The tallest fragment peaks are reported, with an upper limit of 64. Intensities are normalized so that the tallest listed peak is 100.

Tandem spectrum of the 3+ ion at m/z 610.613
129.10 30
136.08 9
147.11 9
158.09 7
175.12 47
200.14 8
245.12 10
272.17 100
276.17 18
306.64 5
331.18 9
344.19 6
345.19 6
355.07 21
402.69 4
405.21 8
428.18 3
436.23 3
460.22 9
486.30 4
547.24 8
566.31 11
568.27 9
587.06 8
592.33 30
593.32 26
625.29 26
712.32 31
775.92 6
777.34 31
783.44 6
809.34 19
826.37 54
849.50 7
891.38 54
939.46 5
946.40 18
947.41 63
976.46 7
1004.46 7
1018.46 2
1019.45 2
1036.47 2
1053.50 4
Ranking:
  RSSESTENINSGYETR, probability 99%
Mods: none; Elemental formula: C72H116N24O32; Explained intensity: 47%; Cleavages seen: 11 of 15; From protein: Inactive histone-lysine N-methyltransferase 2E (Kmt2e, Q3UG20); Taxon: Mus musculus; Neutral mass: 1828.817 Da; Residues whose order the peaks leave open: R1-E4, T6-E7
Marked peaks: 136.08 -> immonium Y, 158.09 -> y(1)-17, 175.12 -> y(1), 276.17 -> y(2), 405.21 -> y(3), 460.22 -> b(4), 547.24 -> b(5), 568.27 -> y(4), 625.29 -> y(5), 712.32 -> y(6), 777.34 -> b(7), 809.34 -> y(7)-17, 826.37 -> y(7), 891.38 -> b(8), 939.46 -> y(8), 976.46 -> a(9), 1004.46 -> b(9), 1036.47 -> y(9)-17, 1053.50 -> y(9)

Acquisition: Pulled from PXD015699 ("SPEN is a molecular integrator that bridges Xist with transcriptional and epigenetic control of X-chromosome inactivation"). The sample derives from Mus musculus. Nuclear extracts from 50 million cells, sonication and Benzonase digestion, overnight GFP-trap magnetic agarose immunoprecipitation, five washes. Sample conditions: material: nuclear extract; extract: GFP-trap immunoprecipitate. The protein sample was treated with trypsin for digestion. Instrument and fragmentation method: Q Exactive HF-X, HCD.